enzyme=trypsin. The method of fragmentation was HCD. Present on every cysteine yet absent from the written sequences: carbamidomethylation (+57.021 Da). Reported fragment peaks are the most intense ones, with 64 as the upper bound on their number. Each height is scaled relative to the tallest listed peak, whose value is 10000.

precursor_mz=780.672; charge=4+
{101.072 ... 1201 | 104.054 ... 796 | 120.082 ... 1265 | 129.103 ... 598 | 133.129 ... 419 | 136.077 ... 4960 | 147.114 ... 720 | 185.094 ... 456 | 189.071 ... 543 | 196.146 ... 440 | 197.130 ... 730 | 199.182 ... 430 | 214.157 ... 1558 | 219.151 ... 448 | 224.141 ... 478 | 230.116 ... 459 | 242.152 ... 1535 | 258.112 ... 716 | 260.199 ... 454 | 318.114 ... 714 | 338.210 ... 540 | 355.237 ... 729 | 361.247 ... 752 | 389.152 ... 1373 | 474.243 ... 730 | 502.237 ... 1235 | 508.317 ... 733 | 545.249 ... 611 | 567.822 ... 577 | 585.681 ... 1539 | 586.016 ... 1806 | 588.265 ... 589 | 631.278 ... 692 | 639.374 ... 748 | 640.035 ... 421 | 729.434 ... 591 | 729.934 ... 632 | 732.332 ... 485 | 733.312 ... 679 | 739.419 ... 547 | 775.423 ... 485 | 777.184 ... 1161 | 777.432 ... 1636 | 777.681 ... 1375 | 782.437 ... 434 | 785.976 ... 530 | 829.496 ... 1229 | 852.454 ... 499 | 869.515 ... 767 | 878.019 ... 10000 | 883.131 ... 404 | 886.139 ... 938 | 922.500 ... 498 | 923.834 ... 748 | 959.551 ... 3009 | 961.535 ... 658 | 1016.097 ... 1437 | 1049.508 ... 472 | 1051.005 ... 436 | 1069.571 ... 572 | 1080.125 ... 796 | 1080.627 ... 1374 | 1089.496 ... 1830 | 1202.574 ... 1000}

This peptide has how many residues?
Its length is 27 residues.

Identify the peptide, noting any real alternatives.
MGEAIETTQQLYPSLLERNPNLLFTLK, very high

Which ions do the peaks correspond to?
y1 = 147.114, y2 = 260.199, y3 = 361.247, y4 = 508.317, y12²⁺ = 729.434, y13²⁺ = 785.976, y14²⁺ = 829.496, y15²⁺ = 878.019, y15³⁺ = 585.681, y16²⁺ = 959.551, y16³⁺ = 640.035, y17²⁺ = 1016.097, y18²⁺ = 1080.125, b2 = 189.071, b3 = 318.114, b4 = 389.152, b5 = 502.237, b6 = 631.278, b7 = 732.332, b10 = 1089.496, b11 = 1202.574, y1-H2O = 129.103, a5 = 474.243, int(PS) = 185.094, int(QL-CO) = 214.157, int(TQ) = 230.116, int(QL) = 242.152, int(GEA) = 258.112, immonium Q = 101.072, immonium M = 104.054, immonium F = 120.082, immonium Y = 136.077, y15³⁺ 13C = 586.016, y12²⁺ 13C = 729.934, y18²⁺ 13C = 1080.627